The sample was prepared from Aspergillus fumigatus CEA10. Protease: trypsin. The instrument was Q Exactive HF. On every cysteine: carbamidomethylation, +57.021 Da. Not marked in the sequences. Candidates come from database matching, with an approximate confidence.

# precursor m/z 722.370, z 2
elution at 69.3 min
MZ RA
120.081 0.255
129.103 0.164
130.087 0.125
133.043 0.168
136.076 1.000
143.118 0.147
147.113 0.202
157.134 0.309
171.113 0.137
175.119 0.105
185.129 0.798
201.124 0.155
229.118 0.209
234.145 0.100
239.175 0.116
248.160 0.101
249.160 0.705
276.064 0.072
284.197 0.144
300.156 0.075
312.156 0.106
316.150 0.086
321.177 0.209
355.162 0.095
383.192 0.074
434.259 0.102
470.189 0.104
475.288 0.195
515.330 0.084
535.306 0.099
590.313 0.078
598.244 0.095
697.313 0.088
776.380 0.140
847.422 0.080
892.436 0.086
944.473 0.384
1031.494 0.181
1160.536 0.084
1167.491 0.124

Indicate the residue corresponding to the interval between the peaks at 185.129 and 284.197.
A residue mass of 99.068, that of valine (V), matches the observed gap of 99.068.

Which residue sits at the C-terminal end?
Residue: lysine (K).

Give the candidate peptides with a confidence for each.
IAVESPAGEDGAVTK, very strong

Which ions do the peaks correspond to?
* 185.13 = b2
* 944.47 = y10
* 157.13 = a2
* 147.11 = y1
* 475.29 = y5
* 1031.49 = y11
* 129.10 = y1-H2O
* 284.20 = b3
* 776.38 = y8
* 130.09 = y1-NH3
* 470.19 = internal-PAGED
* 248.16 = y2
* 355.16 = internal-PAGE
* 316.15 = internal-VES
* 1160.54 = y12
* 847.42 = y9
* 590.31 = y6
* 300.16 = internal-AVE